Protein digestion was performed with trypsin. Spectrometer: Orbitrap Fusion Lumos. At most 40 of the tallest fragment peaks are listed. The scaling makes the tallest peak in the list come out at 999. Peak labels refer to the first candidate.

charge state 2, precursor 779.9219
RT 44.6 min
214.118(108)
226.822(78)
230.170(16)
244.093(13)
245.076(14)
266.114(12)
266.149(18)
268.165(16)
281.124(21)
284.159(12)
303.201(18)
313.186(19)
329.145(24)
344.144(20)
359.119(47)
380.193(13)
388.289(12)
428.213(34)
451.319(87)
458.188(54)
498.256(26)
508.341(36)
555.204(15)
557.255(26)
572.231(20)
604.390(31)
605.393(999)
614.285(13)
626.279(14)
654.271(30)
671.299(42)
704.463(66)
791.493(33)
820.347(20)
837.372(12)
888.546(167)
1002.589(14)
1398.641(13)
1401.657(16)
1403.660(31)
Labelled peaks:
451.319  y1+ +K[+304.2071]
508.341  y2+ +G
605.393  y3+ +P
704.463  y4+ +V
791.493  y5+ +S
888.546  y6+ +P
1002.589  y7+ +N
214.118  b2+ +VN
313.186  b3+ +V
428.213  b4+ +D
557.255  b5+ +E
671.299  b6+ +N
654.271  b6-NH3+
837.372  b8-H2O+
244.093  int. EN
245.076  int. DE
266.149  int. PSV-H2O
284.159  int. PSV
329.145  int. NVD
344.144  int. VDE
359.119  int. DEN
458.188  int. NVDE
Call: VNVDENPSVPGK[+304.2071] [99%]
Theoretical neutral mass: 1557.8323 Da
Mass error: -2.0 ppm
Matched intensity: 83%
Cleavages seen: 10 of 11
Protein: Thioredoxin (B9G79_06925, A0A1Z3N778)
Protein's organism: Bdellovibrio bacteriovorus
Measured neutral mass: 1557.829 Da
Order not fixed by the main ion series: V1-N2